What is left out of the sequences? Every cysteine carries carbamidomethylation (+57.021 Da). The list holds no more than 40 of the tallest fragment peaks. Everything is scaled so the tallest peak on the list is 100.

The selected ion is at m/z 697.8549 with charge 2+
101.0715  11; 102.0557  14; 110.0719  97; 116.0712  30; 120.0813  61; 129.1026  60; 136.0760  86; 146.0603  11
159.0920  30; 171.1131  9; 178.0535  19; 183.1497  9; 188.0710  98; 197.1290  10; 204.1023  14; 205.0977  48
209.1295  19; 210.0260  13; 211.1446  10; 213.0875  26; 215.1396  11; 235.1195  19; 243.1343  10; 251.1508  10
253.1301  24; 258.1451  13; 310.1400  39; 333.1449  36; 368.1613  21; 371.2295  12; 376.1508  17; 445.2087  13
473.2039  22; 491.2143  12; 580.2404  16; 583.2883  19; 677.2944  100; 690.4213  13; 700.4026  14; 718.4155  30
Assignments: 677.2944 [y5] | 136.0760 [Y immonium] | 120.0813 [F immonium] | 205.0977 [y1] | 310.1400 [int(PPD)] | 718.4155 [b6] | 159.0920 [W immonium] | 473.2039 [int(PPDY)] | 368.1613 [y2] | 376.1508 [int(PDY)] | 580.2404 [y4] | 700.4026 [b6-H2O] | 102.0557 [E immonium] | 258.1451 [b2] | 690.4213 [a6] | 371.2295 [b3]
Best match: KELFSIPPDYW [near certain, 99%]
Mods: none
Chemical formula: C69H95N13O18
Cleavages seen: 6 of 10
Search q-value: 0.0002
Observed mass: 1393.695 Da

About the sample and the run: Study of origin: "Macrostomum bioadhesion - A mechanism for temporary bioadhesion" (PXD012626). Taxonomy: Macrostomum lignano. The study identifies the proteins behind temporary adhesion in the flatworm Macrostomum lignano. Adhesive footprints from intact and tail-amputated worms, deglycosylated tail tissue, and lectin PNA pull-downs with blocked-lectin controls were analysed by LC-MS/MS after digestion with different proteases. Sample details: strain: DV1; material: tail tissue; extract: deglycosylated. The digestion used Lys-N. Fragment spectra were generated by HCD and measured on Q Exactive.